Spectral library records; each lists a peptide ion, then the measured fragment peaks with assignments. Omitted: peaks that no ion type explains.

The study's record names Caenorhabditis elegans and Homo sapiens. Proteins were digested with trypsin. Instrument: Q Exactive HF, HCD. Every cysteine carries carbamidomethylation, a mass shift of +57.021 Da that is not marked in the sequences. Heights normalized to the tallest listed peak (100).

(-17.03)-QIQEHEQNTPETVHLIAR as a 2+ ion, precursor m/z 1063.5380
{175.119, 37} y(1)
{201.123, 5} internal TV
{239.113, 7} internal EH-28
{246.156, 23} y(2)
{249.098, 6} internal EH-18
{258.109, 9} internal QE
{267.109, 17} internal EH
{353.183, 24} b(3)
{359.240, 24} y(3)
{395.168, 7} internal QEH
{472.324, 19} y(4)
{591.289, 35} a(5)
{609.384, 36} y(5)
{619.284, 54} b(5)
{708.456, 9} y(6)
{720.327, 13} a(6)
{748.326, 52} b(6)
{809.498, 16} y(7)
{813.919, 5} y(14)-18(2+)
{814.406, 7} y(14)-17(2+)
{822.926, 39} y(14)(2+)
{827.884, 6} b(14)(2+)
{876.385, 24} b(7)
{887.450, 9} y(15)(2+)
{938.544, 5} y(8)
{990.429, 27} b(8)
{1035.597, 100} y(9)
{1054.535, 28} parent-18(2+)
{1055.023, 47} parent-17(2+)
{1073.469, 21} b(9)-18
{1091.480, 24} b(9)
{1136.643, 28} y(10)
{1233.648, 8} y(11)-17
{1250.689, 41} y(11)
{1317.566, 5} b(11)
{1360.732, 6} y(12)-18
{1361.722, 19} y(12)-17
{1378.745, 53} y(12)
{1490.756, 8} y(13)-17
{1507.786, 49} y(13)
{1517.703, 8} b(13)
{1644.832, 11} y(14)
{1654.754, 7} b(14)
{1767.824, 5} b(15)
{1880.920, 9} b(16)
Confidence: 0.99

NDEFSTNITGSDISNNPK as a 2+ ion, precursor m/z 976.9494
{147.113, 10} y(1)
{202.082, 12} a(2)
{213.050, 7} b(2)-17
{216.097, 7} internal TN
{217.083, 6} internal DE-28
{228.134, 14} internal NI
{230.077, 69} b(2)
{244.165, 25} y(2)
{245.076, 10} internal DE
{341.183, 13} y(3)-17
{342.094, 10} b(3)-17
{358.209, 14} y(3)
{359.119, 83} b(3)
{472.256, 12} y(4)
{479.178, 6} internal DEFS
{489.162, 6} b(4)-17
{506.187, 13} b(4)
{559.285, 30} y(5)
{593.224, 7} b(5)
{672.363, 22} y(6)
{787.395, 12} y(7)
{808.319, 7} b(7)
{874.432, 14} y(8)
{914.404, 40} y(9)-17
{921.389, 9} b(8)
{931.444, 39} y(9)
{1032.496, 100} y(10)
{1145.572, 24} y(11)
{1259.623, 26} y(12)
{1360.662, 18} y(13)
{1430.674, 7} y(14)-17
{1447.694, 37} y(14)
{1594.773, 10} y(15)
Confidence: 0.99

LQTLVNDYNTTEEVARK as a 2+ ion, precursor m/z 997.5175
{147.113, 9} y(1)
{187.144, 16} internal TL-28
{212.103, 6} internal QT-18
{214.154, 6} a(2)
{215.139, 31} internal TL
{225.123, 18} b(2)-17
{230.114, 10} internal QT
{242.150, 80} b(2)
{314.207, 15} internal TLV
{325.187, 54} b(3)-18
{326.170, 10} b(3)-17
{329.146, 7} internal VND
{343.198, 75} b(3)
{374.250, 12} y(3)
{428.287, 6} a(4)
{438.270, 26} b(4)-18
{442.266, 9} internal QTLV
{456.279, 10} b(4)
{473.320, 14} y(4)
{602.366, 13} y(5)
{731.409, 9} y(6)
{832.451, 14} y(7)
{876.937, 9} y(15)(2+)
{933.495, 15} y(8)
{1030.511, 6} y(9)-17
{1047.542, 32} y(9)
{1210.603, 39} y(10)
{1325.637, 32} y(11)
{1421.676, 7} y(12)-18
{1422.641, 18} y(12)-17
{1439.677, 100} y(12)
{1521.684, 12} b(13)
{1538.745, 53} y(13)
{1634.823, 5} y(14)-17
{1651.819, 18} y(14)
{1735.865, 5} y(15)-17
{1752.884, 24} y(15)
Confidence: 0.99

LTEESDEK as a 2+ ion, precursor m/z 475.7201
{74.061, 16} immonium T
{84.045, 9} immonium E-18
{84.081, 22} immonium K-17
{86.097, 79} immonium L/I
{88.040, 9} immonium D
{102.055, 15} immonium E
{129.103, 59} y(1)-18
{130.087, 29} y(1)-17
{147.113, 100} y(1)
{187.144, 26} a(2)
{197.128, 10} b(2)-18
{215.140, 9} b(2)
{231.097, 6} y(4)-17(2+)
{258.145, 14} y(2)-18
{276.156, 16} y(2)
{478.211, 9} y(4)
{607.256, 7} y(5)
{718.286, 5} y(6)-18
{736.298, 13} y(6)
{837.350, 12} y(7)
Confidence: 0.99